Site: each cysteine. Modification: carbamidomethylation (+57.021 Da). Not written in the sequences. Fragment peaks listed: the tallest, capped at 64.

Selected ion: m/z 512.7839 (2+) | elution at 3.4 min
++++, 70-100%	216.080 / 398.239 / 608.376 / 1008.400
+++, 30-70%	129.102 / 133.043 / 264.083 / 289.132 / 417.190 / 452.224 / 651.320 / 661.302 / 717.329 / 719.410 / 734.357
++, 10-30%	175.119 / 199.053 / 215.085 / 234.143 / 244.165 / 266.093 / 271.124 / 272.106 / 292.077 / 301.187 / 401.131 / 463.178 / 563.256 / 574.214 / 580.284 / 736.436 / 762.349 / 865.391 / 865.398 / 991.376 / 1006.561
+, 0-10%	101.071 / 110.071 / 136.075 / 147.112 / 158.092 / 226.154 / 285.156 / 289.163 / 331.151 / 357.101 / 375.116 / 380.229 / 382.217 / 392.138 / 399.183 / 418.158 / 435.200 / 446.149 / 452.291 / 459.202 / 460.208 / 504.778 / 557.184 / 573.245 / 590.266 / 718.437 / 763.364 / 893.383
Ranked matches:
* CKQPLPGPK 0.99
Formula: C45H77N13O12S; Calculated monoisotopic mass: 1023.5535 Da; Intensity explained: 35%; Backbone bonds with an ion: 6 of 8; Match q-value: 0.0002; Measured neutral mass: 1023.553 Da; Order not shown by the fragments: C1-K2, P4-L5
Peak annotations: y4 (398.239), y6 (608.376), y7-NH3 (719.410), y1-H2O (129.102), a1 (133.043), b3 (417.190), b2 (289.132), b2-H2O (271.124), b2-NH3 (272.106), y7 (736.436), y2 (244.165), y3 (301.187), y1 (147.112), b3-H2O (399.183), y2-H2O (226.154), imm. Q (101.071), y4-H2O (380.229)

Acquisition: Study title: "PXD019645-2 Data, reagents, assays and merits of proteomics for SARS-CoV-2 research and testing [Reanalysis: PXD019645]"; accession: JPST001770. Cleaved with trypsin. Instrument | Orbitrap Fusion Lumos.